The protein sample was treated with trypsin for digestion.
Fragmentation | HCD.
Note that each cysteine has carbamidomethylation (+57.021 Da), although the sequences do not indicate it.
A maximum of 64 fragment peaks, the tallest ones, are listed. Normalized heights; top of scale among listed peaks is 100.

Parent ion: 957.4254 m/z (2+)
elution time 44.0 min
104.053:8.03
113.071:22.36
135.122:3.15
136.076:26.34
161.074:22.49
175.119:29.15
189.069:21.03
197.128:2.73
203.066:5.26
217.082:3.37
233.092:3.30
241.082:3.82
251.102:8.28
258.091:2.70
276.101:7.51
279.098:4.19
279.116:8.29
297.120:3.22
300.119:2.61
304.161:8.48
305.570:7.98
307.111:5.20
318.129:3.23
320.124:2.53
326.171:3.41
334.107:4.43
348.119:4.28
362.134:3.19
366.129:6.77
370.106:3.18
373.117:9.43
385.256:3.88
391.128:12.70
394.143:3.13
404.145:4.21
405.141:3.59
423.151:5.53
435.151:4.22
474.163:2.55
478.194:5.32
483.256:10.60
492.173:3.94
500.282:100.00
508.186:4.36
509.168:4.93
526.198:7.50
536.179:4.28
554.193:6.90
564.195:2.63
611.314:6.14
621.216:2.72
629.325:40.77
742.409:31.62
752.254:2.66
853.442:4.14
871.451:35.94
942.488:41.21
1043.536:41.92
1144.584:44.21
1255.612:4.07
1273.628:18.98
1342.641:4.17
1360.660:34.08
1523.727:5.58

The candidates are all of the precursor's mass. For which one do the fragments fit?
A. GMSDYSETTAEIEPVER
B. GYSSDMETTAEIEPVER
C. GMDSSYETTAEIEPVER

A
Per candidate, the matched b and y ions number 16 for A, 10 for B and 13 for C.

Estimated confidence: 99%
Fragment matches:
500.282	y4
1144.584	y10
1043.536	y9
942.488	y8
629.325	y5
871.451	y7
1360.660	y12
742.409	y6
175.119	y1
136.076	imm(Y)
161.074	a2
189.069	b2
1273.628	y11
391.128	b4
483.256	y4-NH3
373.117	b4-H2O
304.161	y2
251.102	int YS
104.053	imm(M)
276.101	b3
526.198	a5
554.193	b5
366.129	int SDY
611.314	y5-H2O
1523.727	y13
203.066	int SD
334.107	int MSD
348.119	int SDY-H2O
536.179	b5-H2O
279.098	int DY
1342.641	y12-H2O
853.442	y7-H2O
1255.612	y11-H2O
326.171	int EPV
217.082	int SE
233.092	int YS-H2O
318.129	int SET
197.128	int PV
258.091	b3-H2O
752.254	b7-H2O
300.119	int SET-H2O